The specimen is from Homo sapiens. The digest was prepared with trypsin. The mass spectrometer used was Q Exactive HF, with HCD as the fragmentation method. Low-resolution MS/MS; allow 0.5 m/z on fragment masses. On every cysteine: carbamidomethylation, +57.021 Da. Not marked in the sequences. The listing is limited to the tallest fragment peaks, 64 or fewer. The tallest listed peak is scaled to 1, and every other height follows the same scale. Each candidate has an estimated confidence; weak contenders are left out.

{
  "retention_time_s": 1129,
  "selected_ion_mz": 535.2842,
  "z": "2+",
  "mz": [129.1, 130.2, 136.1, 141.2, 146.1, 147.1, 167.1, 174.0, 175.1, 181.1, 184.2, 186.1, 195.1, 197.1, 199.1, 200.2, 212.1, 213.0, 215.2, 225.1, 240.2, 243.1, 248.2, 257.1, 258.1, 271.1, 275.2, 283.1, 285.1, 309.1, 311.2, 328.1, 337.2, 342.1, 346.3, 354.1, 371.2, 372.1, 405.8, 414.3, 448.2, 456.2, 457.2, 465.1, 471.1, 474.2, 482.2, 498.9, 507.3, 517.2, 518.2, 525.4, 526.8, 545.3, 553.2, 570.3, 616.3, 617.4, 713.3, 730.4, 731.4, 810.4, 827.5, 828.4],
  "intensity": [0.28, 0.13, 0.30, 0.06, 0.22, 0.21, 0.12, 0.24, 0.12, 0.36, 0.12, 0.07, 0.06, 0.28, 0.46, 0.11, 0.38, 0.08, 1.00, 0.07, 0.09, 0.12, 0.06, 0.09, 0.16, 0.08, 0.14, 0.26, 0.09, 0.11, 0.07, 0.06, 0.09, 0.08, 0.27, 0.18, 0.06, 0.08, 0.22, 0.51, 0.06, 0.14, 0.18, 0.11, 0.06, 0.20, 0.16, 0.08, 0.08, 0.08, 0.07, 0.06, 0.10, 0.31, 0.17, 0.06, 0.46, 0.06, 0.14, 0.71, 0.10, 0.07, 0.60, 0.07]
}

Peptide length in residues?
It contains 10 residues.

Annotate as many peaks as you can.
147.1 y1 +K, 275.2 y2 +Q, 346.3 y3 +A, 474.2 y4 +Q, 545.3 y5 +A, 616.3 y6 +A, 730.4 y7 +N, 827.5 y8 +P, 414.3 y8(2+), 243.1 b2 +EL, 525.4 b5 +PNA, 129.1 y1-H2O, 257.1 y2-H2O, 258.1 y2-NH3, 328.1 y3-H2O, 456.2 y4-H2O, 457.2 y4-NH3, 713.3 y7-NH3, 810.4 y8-NH3, 225.1 b2-H2O, 507.3 b5-H2O, 215.2 a2, 617.4 y6 M+1, 731.4 y7 M+1, 828.4 y8 M+1

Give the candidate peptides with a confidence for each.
{"ELPNAAQAQK": "high, 99%"}

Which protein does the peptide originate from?
SWI/SNF-related matrix-associated actin-dependent regulator of chromatin subfamily A member 5 (SMARCA5, O60264), residues 805 to 814.

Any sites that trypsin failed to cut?
Missed sites: 0.

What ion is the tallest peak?
Assignment for m/z 215.2: a2, i.e. the first 2 residues (EL), charge 1+, minus CO.